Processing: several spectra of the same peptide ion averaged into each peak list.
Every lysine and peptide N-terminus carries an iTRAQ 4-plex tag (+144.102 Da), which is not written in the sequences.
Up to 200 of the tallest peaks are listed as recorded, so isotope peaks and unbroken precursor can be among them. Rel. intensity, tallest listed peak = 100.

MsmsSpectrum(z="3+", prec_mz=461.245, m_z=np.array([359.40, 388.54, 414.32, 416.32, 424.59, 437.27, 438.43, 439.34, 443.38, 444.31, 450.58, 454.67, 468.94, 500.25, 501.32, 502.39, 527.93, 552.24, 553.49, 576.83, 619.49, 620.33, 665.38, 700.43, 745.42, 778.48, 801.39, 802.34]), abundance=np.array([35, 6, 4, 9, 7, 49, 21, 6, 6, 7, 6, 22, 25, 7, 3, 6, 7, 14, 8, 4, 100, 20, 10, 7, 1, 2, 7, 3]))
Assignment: SVDRDLDVYR
Estimated confidence: very likely
Modified residues: only the fixed ones; Protein match: Protein THYLAKOID FORMATION 1, chloroplastic (THF1, Q9SKT0); Protein positions: 235-244; Species: Arabidopsis thaliana; Order taken from the database: S1-D3, R4-D5, V8-R10
Ion assignments: 359.40 = b5^2+; 437.27 = y3; 468.94 = y7^2+; 552.24 = y4; 665.38 = y5

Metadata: The specimen is from Arabidopsis thaliana. The fragmentation method was CID. Expect fragment mass errors of up to 0.5 m/z.